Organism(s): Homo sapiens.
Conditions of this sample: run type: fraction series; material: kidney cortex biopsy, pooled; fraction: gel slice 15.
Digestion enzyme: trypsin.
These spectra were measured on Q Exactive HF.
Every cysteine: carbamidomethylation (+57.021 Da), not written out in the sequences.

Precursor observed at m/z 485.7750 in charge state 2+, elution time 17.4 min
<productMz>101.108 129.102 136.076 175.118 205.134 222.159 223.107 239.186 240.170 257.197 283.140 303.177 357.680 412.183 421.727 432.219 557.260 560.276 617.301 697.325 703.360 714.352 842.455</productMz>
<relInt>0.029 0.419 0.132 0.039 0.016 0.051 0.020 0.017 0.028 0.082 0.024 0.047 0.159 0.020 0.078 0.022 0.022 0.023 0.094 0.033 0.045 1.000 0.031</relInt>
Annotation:
175.12  y1 +R
303.18  y3 +GA
432.22  y4 +E
560.28  y5 +Q
617.30  y6 +G
714.35  y7 +P
357.68  y7(2+)
421.73  y8(2+) +K
257.20  b2 +KK
697.33  y7-NH3
239.19  b2-H2O
240.17  b2-NH3
101.11  a1
283.14  internal PGQ
412.18  internal PGQE
Peptide: KKPGQEGAR - almost certain, 99%
Modifications: none
Chemical formula: C40H71N15O13
Matched intensity: 70%
Cleavages seen: 7 of 8
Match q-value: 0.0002
Taxon: Homo sapiens
Precursor neutral mass: 969.535 Da
Stretches of unproven order: G7-A8